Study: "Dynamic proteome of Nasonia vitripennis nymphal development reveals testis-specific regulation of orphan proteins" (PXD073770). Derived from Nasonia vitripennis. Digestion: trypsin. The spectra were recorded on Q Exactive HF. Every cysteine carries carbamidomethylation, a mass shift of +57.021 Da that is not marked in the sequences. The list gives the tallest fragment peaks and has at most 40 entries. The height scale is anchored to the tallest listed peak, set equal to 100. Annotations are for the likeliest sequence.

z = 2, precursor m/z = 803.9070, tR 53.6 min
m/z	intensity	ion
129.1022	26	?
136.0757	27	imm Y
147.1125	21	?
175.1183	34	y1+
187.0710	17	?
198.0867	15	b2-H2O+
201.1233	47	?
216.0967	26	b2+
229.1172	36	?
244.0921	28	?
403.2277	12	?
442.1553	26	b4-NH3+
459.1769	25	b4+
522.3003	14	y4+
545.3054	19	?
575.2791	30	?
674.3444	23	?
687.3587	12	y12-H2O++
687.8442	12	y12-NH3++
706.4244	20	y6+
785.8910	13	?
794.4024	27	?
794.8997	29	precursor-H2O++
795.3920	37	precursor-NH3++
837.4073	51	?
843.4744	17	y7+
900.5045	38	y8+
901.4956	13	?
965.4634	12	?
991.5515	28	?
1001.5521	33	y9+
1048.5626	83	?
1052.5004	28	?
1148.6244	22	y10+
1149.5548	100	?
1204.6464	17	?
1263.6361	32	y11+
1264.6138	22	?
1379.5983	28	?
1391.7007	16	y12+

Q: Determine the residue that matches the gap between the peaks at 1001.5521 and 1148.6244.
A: Taking the difference yields 147.0723, in agreement with phenylalanine (F), residue mass 147.0684.

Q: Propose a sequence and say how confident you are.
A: NTQDFTGHALALYR (prob. 0.90)
Another precursor seems to contribute: VEDDPSQYEAALDR/2 at m/z 804.36, with b2+ 229.1172, y3+ 403.2277, y5+ 545.3054, y6+ 674.3444, y7+ 837.4073, y8+ 965.4634, y9+ 1052.5004, y10+ 1149.5548, y12+ 1379.5983